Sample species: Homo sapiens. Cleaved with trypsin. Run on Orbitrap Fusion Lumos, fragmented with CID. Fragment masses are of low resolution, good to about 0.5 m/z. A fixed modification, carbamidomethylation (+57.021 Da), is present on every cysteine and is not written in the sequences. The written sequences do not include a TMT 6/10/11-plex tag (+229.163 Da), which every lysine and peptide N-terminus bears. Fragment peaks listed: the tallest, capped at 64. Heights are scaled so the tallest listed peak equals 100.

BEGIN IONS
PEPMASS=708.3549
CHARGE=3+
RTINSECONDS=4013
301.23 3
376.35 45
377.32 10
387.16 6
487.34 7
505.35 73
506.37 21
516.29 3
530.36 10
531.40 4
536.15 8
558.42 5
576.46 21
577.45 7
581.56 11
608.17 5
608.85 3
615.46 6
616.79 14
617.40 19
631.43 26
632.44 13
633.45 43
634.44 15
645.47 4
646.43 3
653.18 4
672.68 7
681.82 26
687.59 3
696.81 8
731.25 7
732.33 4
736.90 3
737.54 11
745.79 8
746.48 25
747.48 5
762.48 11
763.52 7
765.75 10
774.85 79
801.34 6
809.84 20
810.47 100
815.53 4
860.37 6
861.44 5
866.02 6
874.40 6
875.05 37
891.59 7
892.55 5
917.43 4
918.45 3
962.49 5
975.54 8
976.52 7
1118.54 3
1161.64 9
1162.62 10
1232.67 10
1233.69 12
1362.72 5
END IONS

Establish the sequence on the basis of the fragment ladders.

The neutral mass of the precursor (m/z 708.3549, 3+) is 2122.043 Da.

The y-ion series, read from the C-terminus, with a start of 19.018 (water plus a proton):
y1 376.35: +357.33 = K(+229.16)
y2 505.35: +129.00 = E
y3 576.46: +71.11 = A
y4 633.45: +56.99 = G
y5 762.48: +129.03 = E
y6 891.59: +129.11 = E
y7 962.49: +70.90 = A
Delta (MH+ - last y): 1160.56 = a gap that this step does not resolve

Reading from the N-terminal end, the b series starts at a proton (1.007):
b1 301.23: +300.22 = A with the terminal +229.16
b3 530.36: +229.13 = a mass that would fit D + N, or Q + T
b4 631.43: +101.07 = T
b6 815.53: +184.10 = a mass that would fit A + L/I, or P + S
b7 975.54: +160.01 = C(+57.02)
b8 1161.64: +186.10 = W
b9 1232.67: +71.03 = A

Sequence with mass gaps: A[gap 229.13]T[gap 184.10]CWAEEGAEK.

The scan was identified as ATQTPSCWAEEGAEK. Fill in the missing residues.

Gap 229.13 -> TQ (229.106)
Gap 184.10 -> PS (184.085)
Peptide mass: 2122.041 Da (calculated).

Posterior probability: 99%
Peaks accounted for:
- 376.35: y1+ +K
- 505.35: y2+ +E
- 576.46: y3+ +A
- 633.45: y4+ +G
- 762.48: y5+ +E
- 891.59: y6+ +E
- 962.49: y7+ +A
- 301.23: b1+ +A
- 530.36: b3+ +TQ
- 631.43: b4+ +T
- 815.53: b6+ +PS
- 975.54: b7+ +C
- 1161.64: b8+ +W
- 581.56: b8++
- 1232.67: b9+ +A
- 616.79: b9++
- 681.82: b10++ +E
- 745.79: b11++ +E
- 774.85: b12++ +G
- 809.84: b13++ +A
- 487.34: y2-H2O+
- 558.42: y3-H2O+
- 615.46: y4-H2O+
- 736.90: b11-H2O++
- 377.32: y1+ 13C
- 506.37: y2+ 13C
- 531.40: b3+ 13C
- 577.45: y3+ 13C
- 632.44: b4+ 13C
- 634.44: y4+ 13C
- 763.52: y5+ 13C